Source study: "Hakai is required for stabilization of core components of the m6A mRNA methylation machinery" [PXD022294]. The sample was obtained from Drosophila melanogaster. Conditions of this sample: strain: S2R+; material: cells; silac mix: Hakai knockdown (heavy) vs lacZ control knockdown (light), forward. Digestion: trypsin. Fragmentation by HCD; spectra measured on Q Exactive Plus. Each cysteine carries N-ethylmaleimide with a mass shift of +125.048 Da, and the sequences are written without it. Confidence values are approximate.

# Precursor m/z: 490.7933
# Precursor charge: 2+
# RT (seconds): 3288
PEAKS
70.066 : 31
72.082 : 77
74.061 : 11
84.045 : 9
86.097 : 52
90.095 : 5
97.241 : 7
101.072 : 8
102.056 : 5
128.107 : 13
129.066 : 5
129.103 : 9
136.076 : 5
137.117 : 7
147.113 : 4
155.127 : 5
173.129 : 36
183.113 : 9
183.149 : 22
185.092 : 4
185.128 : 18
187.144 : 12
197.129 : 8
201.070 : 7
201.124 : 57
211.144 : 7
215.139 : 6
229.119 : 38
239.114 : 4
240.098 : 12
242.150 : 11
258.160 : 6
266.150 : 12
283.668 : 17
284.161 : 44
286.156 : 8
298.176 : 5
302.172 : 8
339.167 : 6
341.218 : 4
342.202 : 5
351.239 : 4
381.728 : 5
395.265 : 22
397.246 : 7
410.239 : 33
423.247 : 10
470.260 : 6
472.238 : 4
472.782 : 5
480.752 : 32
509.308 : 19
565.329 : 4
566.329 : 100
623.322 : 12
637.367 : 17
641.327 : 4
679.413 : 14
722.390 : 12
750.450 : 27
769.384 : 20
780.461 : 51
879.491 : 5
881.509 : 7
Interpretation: VTTLPNGLR[Label:13C(6)15N(4)]
P(correct): 0.99
Precursor error: +3.1 ppm
Explained intensity: 58%
Cleavages seen: 5 of 8
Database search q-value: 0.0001
Species: Drosophila melanogaster
Precursor neutral mass: 979.572 Da
Residues the ladder does not order: P5-L8
Fragment ions: y1 185.128; y5 566.329; y5^2+ 283.668; y6 679.413; y7 780.461; y8 881.509; b2 201.124; b3 302.172; y7-18^2+ 381.728; b2-18 183.113; b3-18 284.161; b4-18 397.246; a2 173.129; internal-LP-28 183.149; internal-TL-28 187.144; internal-TL-18 197.129; internal-LP 211.144; internal-TL 215.139; P immonium 70.066; V immonium 72.082; T immonium 74.061; L/I immonium 86.097